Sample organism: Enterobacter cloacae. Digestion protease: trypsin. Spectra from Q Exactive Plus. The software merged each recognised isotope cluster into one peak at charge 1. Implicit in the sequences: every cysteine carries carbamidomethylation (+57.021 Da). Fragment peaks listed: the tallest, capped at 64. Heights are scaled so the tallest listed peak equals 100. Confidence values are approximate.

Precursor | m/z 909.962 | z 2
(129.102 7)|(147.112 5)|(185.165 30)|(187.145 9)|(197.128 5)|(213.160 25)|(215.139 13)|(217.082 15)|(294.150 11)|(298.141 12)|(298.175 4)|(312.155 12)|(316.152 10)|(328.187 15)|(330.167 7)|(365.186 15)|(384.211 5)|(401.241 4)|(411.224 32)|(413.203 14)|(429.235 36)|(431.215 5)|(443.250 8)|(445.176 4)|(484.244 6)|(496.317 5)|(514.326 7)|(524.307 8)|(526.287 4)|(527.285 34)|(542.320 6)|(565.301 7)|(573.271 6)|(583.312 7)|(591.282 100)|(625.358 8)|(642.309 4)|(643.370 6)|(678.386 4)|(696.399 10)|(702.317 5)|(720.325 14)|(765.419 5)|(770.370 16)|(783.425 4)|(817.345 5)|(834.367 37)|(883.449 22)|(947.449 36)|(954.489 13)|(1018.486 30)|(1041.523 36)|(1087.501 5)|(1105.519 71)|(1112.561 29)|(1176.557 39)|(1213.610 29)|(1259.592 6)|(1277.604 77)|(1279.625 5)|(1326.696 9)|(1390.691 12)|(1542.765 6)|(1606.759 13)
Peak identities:
| m/z | ion |
|---|---|
| 129.102 | y1-H2O |
| 147.112 | y1 |
| 185.165 | a2 |
| 187.145 | internal TL-CO |
| 197.128 | internal TL-H2O |
| 213.160 | b2 |
| 215.139 | internal TL |
| 217.082 | internal DT |
| 294.150 | y2 |
| 298.141 | internal PEA |
| 312.155 | internal DTL-H2O |
| 316.152 | internal VDT |
| 328.187 | b3 |
| 330.167 | internal DTL |
| 365.186 | y3 |
| 401.241 | a4 |
| 411.224 | b4-H2O |
| 429.235 | b4 |
| 431.215 | internal DTLT |
| 445.176 | internal PEAM[+15.9949] |
| 514.326 | a5 |
| 524.307 | b5-H2O |
| 527.285 | y5-CH4SO |
| 542.320 | b5 |
| 573.271 | y5-H2O |
| 591.282 | y5 |
| 625.358 | b6-H2O |
| 643.370 | b6 |
| 696.399 | b7-H2O |
| 702.317 | y6-H2O |
| 720.325 | y6 |
| 770.370 | y7-CH4SO |
| 783.425 | b8-H2O |
| 817.345 | y7-NH3 |
| 834.367 | y7 |
| 883.449 | y8-CH4SO |
| 947.449 | y8 |
| 954.489 | y9-CH4SO |
| 1018.486 | y9 |
| 1041.523 | y10-CH4SO |
| 1087.501 | y10-H2O |
| 1105.519 | y10 |
| 1112.561 | y11-CH4SO |
| 1176.557 | y11 |
| 1213.610 | y12-CH4SO |
| 1259.592 | y12-H2O |
| 1277.604 | y12 |
| 1326.696 | y13-CH4SO |
| 1390.691 | y13 |
| 1542.765 | y15-CH4SO |
| 1606.759 | y15 |
Putative peptide: IVDTLTASAINEPEAM[+15.9949]K
Reliability: high, 99%
Alternatives: none close
Intensity explained: 93% | Cleavages seen: 14 of 16 | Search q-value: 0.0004 | Observed mass: 1817.909 Da